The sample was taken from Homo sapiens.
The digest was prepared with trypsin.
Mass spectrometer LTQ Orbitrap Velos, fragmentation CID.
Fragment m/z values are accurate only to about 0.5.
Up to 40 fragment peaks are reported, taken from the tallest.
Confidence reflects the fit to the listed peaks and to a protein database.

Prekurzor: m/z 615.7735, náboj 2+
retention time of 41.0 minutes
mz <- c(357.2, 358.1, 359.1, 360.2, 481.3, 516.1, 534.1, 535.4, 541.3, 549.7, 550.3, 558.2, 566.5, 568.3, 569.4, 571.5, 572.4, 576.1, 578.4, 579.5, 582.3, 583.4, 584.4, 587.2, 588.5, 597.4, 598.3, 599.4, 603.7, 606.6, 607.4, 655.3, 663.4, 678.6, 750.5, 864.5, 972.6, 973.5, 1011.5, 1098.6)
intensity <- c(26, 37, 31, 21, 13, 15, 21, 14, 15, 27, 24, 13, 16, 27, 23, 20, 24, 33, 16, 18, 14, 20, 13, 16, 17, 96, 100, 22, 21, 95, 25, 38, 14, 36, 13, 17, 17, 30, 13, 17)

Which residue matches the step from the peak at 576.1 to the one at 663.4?
It works out to 87.3, which fits serine (S) (residue mass 87.0).

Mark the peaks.
481.3 [y6], 568.3 [y7], 655.3 [y8], 973.5 [y12], 576.1 [b7], 663.4 [b8], 750.5 [b9], 864.5 [b11], 1011.5 [b12], 1098.6 [b13], 550.3 [y7-H2O], 558.2 [b7-H2O], 606.6 [p-H2O++]

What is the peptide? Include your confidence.
  GSLGGGFSSGGFSGG | 0.99

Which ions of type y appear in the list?
y6, y7, y8 and y12.

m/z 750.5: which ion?
Peak at m/z 750.5, assigned b9: the first 9 residues (GSLGGGFSS), charge 1+.

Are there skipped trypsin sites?
Missed sites: 0.

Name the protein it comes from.
Keratin, type I cytoskeletal 10 (KRT10, P13645), residues 41 to 55.